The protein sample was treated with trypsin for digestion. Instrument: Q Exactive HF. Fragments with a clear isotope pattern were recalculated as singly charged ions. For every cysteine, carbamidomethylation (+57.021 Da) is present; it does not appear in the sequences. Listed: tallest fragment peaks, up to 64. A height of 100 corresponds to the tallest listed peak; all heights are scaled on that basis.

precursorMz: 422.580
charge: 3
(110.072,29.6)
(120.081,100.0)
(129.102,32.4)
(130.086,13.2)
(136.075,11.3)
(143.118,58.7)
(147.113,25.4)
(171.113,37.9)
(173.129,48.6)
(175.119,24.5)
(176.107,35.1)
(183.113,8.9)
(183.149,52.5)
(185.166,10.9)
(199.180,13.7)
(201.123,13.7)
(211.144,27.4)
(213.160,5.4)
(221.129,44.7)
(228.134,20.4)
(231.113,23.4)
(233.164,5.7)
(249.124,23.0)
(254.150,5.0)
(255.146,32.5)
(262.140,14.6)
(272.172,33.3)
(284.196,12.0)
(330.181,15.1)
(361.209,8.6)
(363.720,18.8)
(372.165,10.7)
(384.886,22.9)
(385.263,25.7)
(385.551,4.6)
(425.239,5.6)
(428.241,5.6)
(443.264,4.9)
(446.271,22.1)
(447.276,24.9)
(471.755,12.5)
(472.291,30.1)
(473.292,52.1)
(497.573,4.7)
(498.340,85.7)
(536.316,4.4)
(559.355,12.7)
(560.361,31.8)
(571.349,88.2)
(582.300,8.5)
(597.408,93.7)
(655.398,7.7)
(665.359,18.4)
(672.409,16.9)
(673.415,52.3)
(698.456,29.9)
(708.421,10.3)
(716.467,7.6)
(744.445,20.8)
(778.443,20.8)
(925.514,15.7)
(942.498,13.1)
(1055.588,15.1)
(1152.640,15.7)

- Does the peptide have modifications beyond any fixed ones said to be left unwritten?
  No, nothing to report.

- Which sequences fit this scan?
  1) LPLSFHPLVDK: firm, 99%

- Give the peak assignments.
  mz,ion
147.113,y1
262.140,y2
361.209,y3
571.349,y5
428.241,y7(2+)
942.498,y8
471.755,y8(2+)
1055.588,y9
1152.640,y10
384.886,y10(3+)
211.144,b2
129.102,y1-18
130.086,y1-17
183.149,a2
372.165,internal-SFH
425.239,internal-PLVD
582.300,internal-PLSFH
110.072,immonium H
120.081,immonium F